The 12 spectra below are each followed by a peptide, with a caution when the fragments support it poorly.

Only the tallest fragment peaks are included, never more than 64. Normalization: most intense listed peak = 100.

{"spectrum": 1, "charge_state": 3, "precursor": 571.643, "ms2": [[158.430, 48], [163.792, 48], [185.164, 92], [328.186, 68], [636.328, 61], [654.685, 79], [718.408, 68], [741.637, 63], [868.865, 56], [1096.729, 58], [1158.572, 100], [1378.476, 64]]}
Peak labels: y11 1158.57, y12^2+ +I 636.33, b3 +VLD 328.19, a2 185.16
First choice: VLDLISSYLSDGKSSK picked at isotope +1
Estimated confidence: 0.60

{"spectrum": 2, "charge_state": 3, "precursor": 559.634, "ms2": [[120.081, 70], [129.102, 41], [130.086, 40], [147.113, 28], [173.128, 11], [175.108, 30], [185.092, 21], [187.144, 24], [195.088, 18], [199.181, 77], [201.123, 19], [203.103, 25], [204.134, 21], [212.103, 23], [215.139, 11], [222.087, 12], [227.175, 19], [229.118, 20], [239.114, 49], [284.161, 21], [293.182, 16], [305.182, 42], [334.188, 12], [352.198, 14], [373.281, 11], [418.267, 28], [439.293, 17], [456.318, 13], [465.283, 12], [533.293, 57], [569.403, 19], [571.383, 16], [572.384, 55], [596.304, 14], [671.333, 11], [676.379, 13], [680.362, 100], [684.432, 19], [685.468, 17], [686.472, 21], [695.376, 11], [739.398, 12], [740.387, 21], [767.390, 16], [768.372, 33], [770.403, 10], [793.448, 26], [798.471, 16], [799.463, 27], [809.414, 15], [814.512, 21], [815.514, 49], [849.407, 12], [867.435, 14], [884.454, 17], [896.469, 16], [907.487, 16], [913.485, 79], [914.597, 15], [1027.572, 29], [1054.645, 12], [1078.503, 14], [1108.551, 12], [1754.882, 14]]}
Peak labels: y1 +K 147.11, y2 +G 204.13, y3 +T 305.18, y4 +I 418.27, y5 +D 533.29, y6 +F 680.36, y7 +I 793.45, y8 +N 907.49, b5 671.33, b6 +V 770.40, b7 +N 884.45, y1-18 129.10, y1-17 130.09, y4-17^2+ 201.12, immonium F 120.08
First choice: (cam)-ENIKEVNIFDITGK
Estimated confidence: 0.25
Close rivals: E(cam)NIKEVNIFDITGK [0.20]; ENIKE(cam)VNIFDITGK [0.20]; ENIK(cam)EVNIFDITGK [0.05]
The fragments leave the site open.

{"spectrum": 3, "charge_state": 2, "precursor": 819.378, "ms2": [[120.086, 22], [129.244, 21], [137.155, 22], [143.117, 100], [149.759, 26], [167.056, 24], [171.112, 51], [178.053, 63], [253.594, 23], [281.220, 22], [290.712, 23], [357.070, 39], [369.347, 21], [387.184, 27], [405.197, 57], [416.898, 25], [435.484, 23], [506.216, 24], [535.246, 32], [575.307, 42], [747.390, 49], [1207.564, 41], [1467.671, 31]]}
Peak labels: y3 +EEK 405.20, y5 +GI 575.31, y7 +TA 747.39, y14 1467.67, b2 +AV 171.11, y3-18 387.18, a2 143.12
First choice: AVSSSNDETTAGIEEK
Estimated confidence: 0.85
Share of listed intensity explained: 44% | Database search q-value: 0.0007 | Species: Flavobacterium johnsoniae

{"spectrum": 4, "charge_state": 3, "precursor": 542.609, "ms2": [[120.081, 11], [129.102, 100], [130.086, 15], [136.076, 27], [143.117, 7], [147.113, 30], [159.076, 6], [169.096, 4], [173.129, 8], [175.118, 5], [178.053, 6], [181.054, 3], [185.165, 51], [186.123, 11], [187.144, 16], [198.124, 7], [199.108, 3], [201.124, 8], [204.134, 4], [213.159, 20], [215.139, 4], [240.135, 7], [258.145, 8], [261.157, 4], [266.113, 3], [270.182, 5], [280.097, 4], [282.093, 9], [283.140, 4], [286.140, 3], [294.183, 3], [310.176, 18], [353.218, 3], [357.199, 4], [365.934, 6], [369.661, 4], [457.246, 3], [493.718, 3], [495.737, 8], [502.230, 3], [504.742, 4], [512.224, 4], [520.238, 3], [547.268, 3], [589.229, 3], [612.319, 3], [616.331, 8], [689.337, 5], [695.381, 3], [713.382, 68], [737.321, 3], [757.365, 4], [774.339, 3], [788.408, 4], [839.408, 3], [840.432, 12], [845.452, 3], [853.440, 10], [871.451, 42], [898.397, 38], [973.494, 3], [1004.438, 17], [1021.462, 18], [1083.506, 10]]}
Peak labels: y1 +K 147.11, y6 689.34, y7 +V 788.41, y9 +NA 973.49, y11^2+ +LH 612.32, b2 +LS 201.12, y1-18 129.10, y1-17 130.09, y2-18 258.15, y10-17^2+ 547.27, a2 173.13
First choice: LSSDLHNAVVAQN(deam)EK
Estimated confidence: 0.55
Close rivals: LSSDLHNAVVAQ(deam)NEK [0.15]
The fragments leave the site open.

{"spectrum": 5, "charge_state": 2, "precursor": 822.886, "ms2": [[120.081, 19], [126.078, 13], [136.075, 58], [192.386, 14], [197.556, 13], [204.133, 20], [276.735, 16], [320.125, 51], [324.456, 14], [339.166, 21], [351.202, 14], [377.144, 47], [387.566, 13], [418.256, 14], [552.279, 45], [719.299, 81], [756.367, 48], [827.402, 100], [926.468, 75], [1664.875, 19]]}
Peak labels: y2 +GK 204.13, y3 +F 351.20, y5 +SN 552.28, y7 +GF 756.37, y8 +A 827.40, y9 +V 926.47, b2 +(fo)-QY 320.13, b3 +G 377.14, b6 +ENV 719.30, immonium F 120.08, immonium Y 136.08
First choice: (fo)-QYGENVVAGFSNFGK
Estimated confidence: 0.90
Share of listed intensity explained: 80% | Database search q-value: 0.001 | Species: Flavobacterium johnsoniae

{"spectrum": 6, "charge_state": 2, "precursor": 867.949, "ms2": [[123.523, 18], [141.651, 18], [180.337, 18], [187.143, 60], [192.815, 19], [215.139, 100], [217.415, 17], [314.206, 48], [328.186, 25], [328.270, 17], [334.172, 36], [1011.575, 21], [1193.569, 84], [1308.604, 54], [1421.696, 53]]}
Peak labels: y11 1193.57, y12 +D 1308.60, y13 +L 1421.70, b2 +TL 215.14, b3 +V 314.21, a2 187.14, VLD internal 328.19
First choice: TLVLDPTNAYASQS(fo)VK
Estimated confidence: 0.15
Close rivals: TLVLDPTNAYAS(fo)QSVK [0.15]; TLVLDPT(fo)NAYASQSVK [0.10]
The fragments leave the site open.

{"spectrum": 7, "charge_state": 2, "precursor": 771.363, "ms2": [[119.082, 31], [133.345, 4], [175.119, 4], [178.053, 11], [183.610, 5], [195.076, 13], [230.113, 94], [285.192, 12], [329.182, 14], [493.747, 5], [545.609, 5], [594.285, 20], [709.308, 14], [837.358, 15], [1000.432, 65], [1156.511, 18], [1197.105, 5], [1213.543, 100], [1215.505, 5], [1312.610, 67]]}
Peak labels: y1 +R 175.12, y6 594.29, y7 +N(deam) 709.31, y9 +YQ 1000.43, y11 +GV 1156.51, y12 +G 1213.54, y13 +V 1312.61, b2 +TQ 230.11, b3 +V 329.18
First choice: TQVGGVYQN(deam)SSSTGR
Estimated confidence: 0.98
Share of listed intensity explained: 78% | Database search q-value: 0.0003 | Species: Flavobacterium johnsoniae

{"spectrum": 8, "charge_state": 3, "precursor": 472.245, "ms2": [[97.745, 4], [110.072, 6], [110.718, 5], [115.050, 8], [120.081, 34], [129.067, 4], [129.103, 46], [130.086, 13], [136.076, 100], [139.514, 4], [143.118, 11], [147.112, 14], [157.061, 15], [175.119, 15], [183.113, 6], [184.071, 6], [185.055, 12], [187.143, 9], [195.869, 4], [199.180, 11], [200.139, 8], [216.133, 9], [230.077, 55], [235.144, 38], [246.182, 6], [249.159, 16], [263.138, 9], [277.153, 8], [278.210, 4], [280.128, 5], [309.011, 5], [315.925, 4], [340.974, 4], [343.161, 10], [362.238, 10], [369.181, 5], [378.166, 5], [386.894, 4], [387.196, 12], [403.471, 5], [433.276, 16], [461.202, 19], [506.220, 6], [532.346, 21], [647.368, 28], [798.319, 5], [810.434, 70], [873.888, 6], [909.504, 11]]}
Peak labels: y1 +K 147.11, y3 +SK 362.24, y4 +A 433.28, y5 +V 532.35, y6 +D 647.37, y7 +Y 810.43, y8 +V 909.50, b2 +NN(deam) 230.08, b3 +L 343.16, b4 +Y 506.22, y1-18 129.10, y1-17 130.09, SK internal 216.13, YV-28 internal 235.14, LY-28 internal 249.16, YV internal 263.14, LY internal 277.15, VYD internal 378.17, immonium Y 136.08
First choice: NN(deam)LYVYDVASKK
Estimated confidence: 0.60
Close rivals: N(deam)NLYVYDVASKK [0.35]
The fragments leave the site open.

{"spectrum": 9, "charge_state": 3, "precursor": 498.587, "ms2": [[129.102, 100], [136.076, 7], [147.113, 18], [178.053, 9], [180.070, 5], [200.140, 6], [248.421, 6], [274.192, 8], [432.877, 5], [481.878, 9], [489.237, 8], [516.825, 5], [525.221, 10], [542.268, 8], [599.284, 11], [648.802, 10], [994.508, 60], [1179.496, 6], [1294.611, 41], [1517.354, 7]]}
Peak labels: y1 +K 147.11, y12^2+ 599.28, y13 +P 1294.61, b2 +AK 200.14, y1-18 129.10
First choice: AKPN(deam)GTHGANNANVK
Estimated confidence: 0.30
Close rivals: AKPNGTHGANN(deam)ANVK [0.10]; AKPNGTHGAN(deam)NANVK [0.10]; AKPNGTHGANNAN(deam)VK [0.05]
The fragments leave the site open.

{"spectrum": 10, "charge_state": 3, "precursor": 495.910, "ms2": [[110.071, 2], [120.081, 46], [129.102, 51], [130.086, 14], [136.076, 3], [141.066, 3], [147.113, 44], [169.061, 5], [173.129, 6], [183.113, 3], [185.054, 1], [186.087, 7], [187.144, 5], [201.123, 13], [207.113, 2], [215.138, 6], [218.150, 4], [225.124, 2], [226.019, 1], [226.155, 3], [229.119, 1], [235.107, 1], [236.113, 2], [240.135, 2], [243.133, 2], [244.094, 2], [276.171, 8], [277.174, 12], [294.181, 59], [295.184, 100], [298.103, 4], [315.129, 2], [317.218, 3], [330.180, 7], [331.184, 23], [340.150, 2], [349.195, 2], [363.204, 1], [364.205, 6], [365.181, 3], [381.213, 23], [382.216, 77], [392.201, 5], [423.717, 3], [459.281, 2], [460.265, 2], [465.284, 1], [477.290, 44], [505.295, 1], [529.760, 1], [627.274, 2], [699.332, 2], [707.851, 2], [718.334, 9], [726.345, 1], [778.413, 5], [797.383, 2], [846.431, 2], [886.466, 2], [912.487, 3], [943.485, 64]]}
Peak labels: y1 +K 147.11, y2 +A 218.15, y3 +V 317.22, y6 +ND(cam)D 718.33, y7 +K 846.43, y7^2+ 423.72, y8 +P 943.49, y9^2+ +D 529.76, y12^2+ +NEL 707.85, b2 +AN 186.09, b3 +E 315.13, y1-18 129.10, y1-17 130.09, y2-17 201.12, y12-17^2+ 699.33, b2-17 169.06, b3-17 298.10, PKND(cam)D internal 627.27, PKND(cam)DV internal 726.35
First choice: ANELDPKND(cam)DVAK
Estimated confidence: 0.35
Close rivals: ANELDPKNDD(cam)VAK [0.35]
The fragments leave the site open.

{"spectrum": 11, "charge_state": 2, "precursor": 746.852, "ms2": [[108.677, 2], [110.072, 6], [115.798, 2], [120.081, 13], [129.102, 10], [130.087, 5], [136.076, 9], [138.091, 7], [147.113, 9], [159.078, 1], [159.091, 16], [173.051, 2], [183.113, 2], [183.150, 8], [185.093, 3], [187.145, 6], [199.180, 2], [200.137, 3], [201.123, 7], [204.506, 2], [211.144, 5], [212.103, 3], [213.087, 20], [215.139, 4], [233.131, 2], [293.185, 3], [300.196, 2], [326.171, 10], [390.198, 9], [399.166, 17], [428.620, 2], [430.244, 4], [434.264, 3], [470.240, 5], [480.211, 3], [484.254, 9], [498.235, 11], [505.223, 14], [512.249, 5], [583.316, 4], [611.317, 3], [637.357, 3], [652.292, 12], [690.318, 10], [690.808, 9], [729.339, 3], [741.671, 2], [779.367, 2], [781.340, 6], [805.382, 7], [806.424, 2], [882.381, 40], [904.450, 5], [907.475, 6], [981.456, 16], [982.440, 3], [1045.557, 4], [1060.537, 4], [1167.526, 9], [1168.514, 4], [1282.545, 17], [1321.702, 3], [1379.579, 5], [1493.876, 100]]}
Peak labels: y1 +K 147.11, y3 +NE 390.20, y4 +N(deam) 505.22, y5 +F 652.29, y6 +E 781.34, y7 +T 882.38, y8 +V 981.46, y9 +W 1167.53, y10 +D 1282.55, y11^2+ +P 690.32, b2 +LP 211.14, b3 +D 326.17, b4 +W 512.25, b5 +V 611.32, y1-18 129.10, y1-17 130.09, a2 183.15, a4 484.25, PDW internal 399.17, PDWV internal 498.24, immonium F 120.08, immonium W 159.09
First choice: LPDWVTEFN(deam)NEK
Estimated confidence: 0.98
Share of listed intensity explained: 49% | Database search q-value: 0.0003 | Species: Flavobacterium johnsoniae

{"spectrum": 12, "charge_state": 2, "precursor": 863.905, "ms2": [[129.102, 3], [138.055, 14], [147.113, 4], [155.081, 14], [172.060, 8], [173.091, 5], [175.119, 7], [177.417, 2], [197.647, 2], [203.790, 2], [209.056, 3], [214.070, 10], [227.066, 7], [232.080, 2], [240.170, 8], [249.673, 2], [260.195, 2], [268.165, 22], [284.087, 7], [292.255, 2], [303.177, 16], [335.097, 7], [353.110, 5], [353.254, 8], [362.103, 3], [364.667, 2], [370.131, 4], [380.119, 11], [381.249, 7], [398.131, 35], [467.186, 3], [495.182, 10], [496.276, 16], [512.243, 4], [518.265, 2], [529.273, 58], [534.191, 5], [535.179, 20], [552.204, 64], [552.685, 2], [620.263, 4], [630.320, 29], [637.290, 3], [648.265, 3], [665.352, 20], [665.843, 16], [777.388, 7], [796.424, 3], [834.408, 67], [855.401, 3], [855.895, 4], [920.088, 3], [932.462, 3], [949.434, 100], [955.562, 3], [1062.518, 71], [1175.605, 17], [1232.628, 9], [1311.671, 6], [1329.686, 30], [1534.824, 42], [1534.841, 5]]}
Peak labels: y1 +R 175.12, y2 +Q 303.18, y4 +PE 529.27, y5 +T 630.32, y6 +F 777.39, y7 +G 834.41, y8 +D 949.43, y9 +I 1062.52, y10 +L 1175.61, y11 +G 1232.63, y12 +P 1329.69, b2 +EN(-nh3) 227.07, b3 +G 284.09, b4 +N 398.13, b5 +P 495.18, b6 +G 552.20, y4-17 512.24, y12-18 1311.67, b2-18 209.06, b4-18 380.12, b6-18 534.19, b6-17 535.18, b7-17 648.27, a5 467.19, PG internal 155.08, PGL internal 268.17, PGLI internal 381.25, PGLID internal 496.28
First choice: EN(-nh3)GNPGLIDGFTPEQR
Estimated confidence: 0.70

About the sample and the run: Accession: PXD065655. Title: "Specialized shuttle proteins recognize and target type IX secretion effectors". The sample was obtained from Flavobacterium johnsoniae. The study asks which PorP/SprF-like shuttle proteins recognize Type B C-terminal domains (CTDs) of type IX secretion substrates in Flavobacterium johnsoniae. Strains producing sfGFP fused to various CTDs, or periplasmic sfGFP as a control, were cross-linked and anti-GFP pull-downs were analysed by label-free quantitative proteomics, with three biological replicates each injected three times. The proteins had been digested by trypsin. Spectra from Q Exactive Plus. Charge deconvolution was applied to those fragments whose charge was readable.